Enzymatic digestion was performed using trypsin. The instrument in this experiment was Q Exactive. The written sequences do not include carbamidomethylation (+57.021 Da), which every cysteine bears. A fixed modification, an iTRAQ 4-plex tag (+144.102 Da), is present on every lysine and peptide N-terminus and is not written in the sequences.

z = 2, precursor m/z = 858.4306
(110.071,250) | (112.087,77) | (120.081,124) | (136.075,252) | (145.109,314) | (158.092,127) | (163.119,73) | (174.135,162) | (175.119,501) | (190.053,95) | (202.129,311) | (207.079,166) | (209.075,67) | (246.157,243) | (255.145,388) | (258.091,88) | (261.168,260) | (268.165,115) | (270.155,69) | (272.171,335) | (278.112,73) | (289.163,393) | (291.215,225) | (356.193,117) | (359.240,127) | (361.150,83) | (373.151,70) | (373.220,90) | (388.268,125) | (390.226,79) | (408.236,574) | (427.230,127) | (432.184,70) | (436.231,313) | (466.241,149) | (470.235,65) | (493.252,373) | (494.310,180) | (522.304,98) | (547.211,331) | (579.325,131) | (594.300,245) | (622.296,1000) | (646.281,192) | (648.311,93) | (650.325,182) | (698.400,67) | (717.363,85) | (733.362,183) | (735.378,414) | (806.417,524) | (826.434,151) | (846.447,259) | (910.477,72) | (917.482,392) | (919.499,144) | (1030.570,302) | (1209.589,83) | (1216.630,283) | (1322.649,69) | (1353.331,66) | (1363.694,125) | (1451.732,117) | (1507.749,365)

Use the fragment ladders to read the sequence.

The neutral mass calculated from the precursor m/z 858.4306 and charge 2+ is 1714.847 Da.

y ladder (C-terminus first), start = water + proton (19.018):
y1 175.119: +156.101 = R
y2 272.171: +97.052 = P
y3 373.220: +101.049 = T
y5 650.325: +277.105 = maybe N + Y; order not shown
The gap from the last y ion to the whole peptide (MH+) is 1065.53, which corresponds to an unresolved gap

b ions, from the N-terminus, starting at a proton (1.007):
b1 202.129: +201.122 = G with the terminal +144.10
b2 289.163: +87.034 = S
b3 436.231: +147.068 = F
b4 493.252: +57.021 = G
b5 622.296: +129.044 = E
b6 735.378: +113.082 = L/I
b7 806.417: +71.039 = A
b8 919.499: +113.082 = L/I

Across the two ladders, b 919.499 to the complement of y 650.325: 147.04 = M(+15.99)

Result: GSFGELALM(ox){277.105}TPR, incomplete where a mass is shown. Mass does not tell L from I, so L stands for either.

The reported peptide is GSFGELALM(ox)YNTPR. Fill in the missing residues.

277.105 Da is YN, whose residues add up to 277.106.
Whole peptide: calculated 1714.847 Da, measured 1714.847.

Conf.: firm, 99%
Fragment ions: 175.119 = y1+; 272.171 = y2+; 373.220 = y3+; 650.325 = y5+; 202.129 = b1+; 289.163 = b2+; 436.231 = b3+; 493.252 = b4+; 622.296 = b5+; 735.378 = b6+; 806.417 = b7+; 919.499 = b8+; 158.092 = y1-NH3+; 255.145 = y2-NH3+; 356.193 = y3-NH3+; 470.235 = y4-NH3+; 733.362 = y6-CH4SO+; 846.447 = y7-CH4SO+; 917.482 = y8-CH4SO+; 1030.570 = y9-CH4SO+; 1216.630 = y11-CH4SO+; 1363.694 = y12-CH4SO+; 717.363 = b6-H2O+; 174.135 = a1+; 261.168 = a2+; 408.236 = a3+; 594.300 = a5+; 826.434 = prec-CH4SO++; 278.112 = int. YN; 112.087 = immonium R-NH3; 120.081 = immonium F; 136.075 = immonium Y; 145.109 = cleaved tag